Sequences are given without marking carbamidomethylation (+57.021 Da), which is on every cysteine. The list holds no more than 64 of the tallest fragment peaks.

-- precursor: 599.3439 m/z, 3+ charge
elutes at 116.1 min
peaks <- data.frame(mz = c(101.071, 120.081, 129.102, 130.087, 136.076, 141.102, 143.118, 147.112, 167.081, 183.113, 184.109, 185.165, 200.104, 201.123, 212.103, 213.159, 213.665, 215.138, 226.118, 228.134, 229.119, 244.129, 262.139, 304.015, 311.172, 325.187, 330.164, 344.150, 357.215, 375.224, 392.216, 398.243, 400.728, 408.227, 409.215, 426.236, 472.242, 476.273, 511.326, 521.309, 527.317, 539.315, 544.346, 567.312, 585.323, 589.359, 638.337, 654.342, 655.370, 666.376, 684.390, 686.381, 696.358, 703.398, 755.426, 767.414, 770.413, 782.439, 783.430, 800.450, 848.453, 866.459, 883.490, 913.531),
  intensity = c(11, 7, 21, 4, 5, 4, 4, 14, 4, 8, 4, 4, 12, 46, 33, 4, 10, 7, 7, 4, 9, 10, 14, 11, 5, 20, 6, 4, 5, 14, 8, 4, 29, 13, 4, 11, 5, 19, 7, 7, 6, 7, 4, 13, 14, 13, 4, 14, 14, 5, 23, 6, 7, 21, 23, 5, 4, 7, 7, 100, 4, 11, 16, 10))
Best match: DLDKLVAQLPNLTLDK
Match probability: 0.99
Mods: none
Molecular formula: C80H138N20O26
Monoisotopic mass: 1795.0091 Da
Mass error: +0.4 ppm
Share of listed intensity explained: 81%
Bond coverage: 14 of 15
Protein: Periplasmic protein (HCBAA847_2262, A0AAI8QHX2)
Organism: Helicobacter cinaedi
Order not fixed by the main ion series: D1-L2
What each peak is:
147.112 y1
262.139 y2
375.224 y3
476.273 y4
589.359 y5
703.398 y6
800.450 y7
400.728 y7²⁺
913.531 y8
521.309 y9²⁺
229.119 b2
344.150 b3
472.242 b4
585.323 b5
684.390 b6
755.426 b7
883.490 b8
129.102 y1-H2O
130.087 y1-NH3
244.129 y2-H2O
357.215 y3-H2O
686.381 y6-NH3
782.439 y7-H2O
783.430 y7-NH3
392.216 y7-NH3²⁺
567.312 b5-H2O
666.376 b6-H2O
866.459 b8-NH3
201.123 a2
184.109 internal-PN-CO
185.165 internal-LV-CO
200.104 internal-AQ
212.103 internal-PN
213.159 internal-LV
215.138 internal-LT
228.134 internal-NL
325.187 internal-LPN
330.164 internal-TLD
426.236 internal-PNLT
539.315 internal-PNLTL
654.342 internal-PNLTLD
101.071 Imm-Q

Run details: Taxon: Helicobacter cinaedi CCUG 18818 = ATCC BAA-847. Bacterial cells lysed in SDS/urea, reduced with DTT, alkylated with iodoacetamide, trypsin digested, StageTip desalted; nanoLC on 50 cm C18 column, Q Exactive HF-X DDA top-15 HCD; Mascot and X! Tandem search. Recorded for this sample: strain: ATCC BAA-847. The proteins were cleaved with trypsin.